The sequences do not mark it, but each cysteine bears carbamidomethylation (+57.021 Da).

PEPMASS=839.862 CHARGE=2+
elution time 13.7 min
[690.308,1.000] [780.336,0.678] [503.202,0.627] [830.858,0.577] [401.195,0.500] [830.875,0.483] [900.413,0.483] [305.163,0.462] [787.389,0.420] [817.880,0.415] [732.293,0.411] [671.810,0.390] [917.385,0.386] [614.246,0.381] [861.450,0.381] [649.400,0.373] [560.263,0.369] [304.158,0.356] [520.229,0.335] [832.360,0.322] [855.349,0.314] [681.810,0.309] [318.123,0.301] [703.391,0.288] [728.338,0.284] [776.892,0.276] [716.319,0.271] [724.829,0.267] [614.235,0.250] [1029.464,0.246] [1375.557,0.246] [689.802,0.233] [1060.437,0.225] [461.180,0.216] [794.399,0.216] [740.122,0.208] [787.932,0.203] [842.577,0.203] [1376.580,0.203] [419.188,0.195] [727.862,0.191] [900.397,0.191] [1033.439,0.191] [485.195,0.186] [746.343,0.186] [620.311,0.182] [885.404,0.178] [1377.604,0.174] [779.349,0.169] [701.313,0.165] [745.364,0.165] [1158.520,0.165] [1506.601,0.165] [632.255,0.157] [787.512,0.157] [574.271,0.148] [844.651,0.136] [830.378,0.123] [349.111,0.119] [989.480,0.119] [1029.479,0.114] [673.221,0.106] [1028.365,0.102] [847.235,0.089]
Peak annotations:
  304.158 y2
  419.188 y3
  503.202 b6-H2O
  520.229 y4
  632.255 b7-H2O
  671.810 y11-H2O^2
  779.349 y6
  830.858 precursor-H2O^2
  900.413 b9
  1029.479 y8
  1060.437 b10
  1158.520 y9
  1375.557 b13
Likeliest peptide: SSGSTTELHCVTDER [firm, 99%]
Mods: only the fixed ones
Chemical formula: C65H107N21O29S
Monoisotopic mass: 1677.7264 Da
Explained intensity: 22%
Cleavages seen: 7 of 14
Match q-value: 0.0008
Organism: Homo sapiens

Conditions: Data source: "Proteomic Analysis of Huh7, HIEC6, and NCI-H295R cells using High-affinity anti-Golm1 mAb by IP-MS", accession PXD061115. Derived from Homo sapiens. Experimental condition: strain: NCI-H295R; treatment: control IgG pull-down; extract: immunoprecipitation. Proteins were subjected to digestion with trypsin. Note that the instrument was Bruker Daltonics timsTOF series.